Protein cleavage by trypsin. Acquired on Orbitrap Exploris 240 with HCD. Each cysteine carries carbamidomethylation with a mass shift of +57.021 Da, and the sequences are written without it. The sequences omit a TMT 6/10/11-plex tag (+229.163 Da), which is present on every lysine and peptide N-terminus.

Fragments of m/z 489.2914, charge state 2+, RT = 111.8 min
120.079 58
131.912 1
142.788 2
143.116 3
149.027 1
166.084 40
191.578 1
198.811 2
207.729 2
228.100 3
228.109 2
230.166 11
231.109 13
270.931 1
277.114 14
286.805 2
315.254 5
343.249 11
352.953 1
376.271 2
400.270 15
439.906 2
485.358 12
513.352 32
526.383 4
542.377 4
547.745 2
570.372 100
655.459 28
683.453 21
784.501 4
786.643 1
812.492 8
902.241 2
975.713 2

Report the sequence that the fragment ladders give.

Precursor neutral mass is 976.568 Da (m/z 489.2914, charge state 2+).

The b series goes from the N-terminus, and its starting value is a proton (1.007):
b1 343.249: +342.242 = L/I with the terminal +229.16
b2 400.270: +57.021 = G
b3 513.352: +113.082 = L/I
b4 570.372: +57.020 = G
b5 683.453: +113.081 = L/I
b6 812.492: +129.039 = E
From the final b ion to the whole peptide (MH+ minus water): 147.07 = F

Peptide matched to the spectrum: LGLGLEF, computed mass 976.580 Da. The masses do not tell L from I, so that choice is not read from the ladders.

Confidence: confident, 99%
Peak assignments: b4 = 570.372, immonium F = 120.079, y1 = 166.084, b3 = 513.352, a5 = 655.459, b5 = 683.453, b2 = 400.270, y2-H2O = 277.114, a3 = 485.358, cleaved tag = 230.166, b1 = 343.249, b6 = 812.492, a1 = 315.254, a6 = 784.501, a4 = 542.377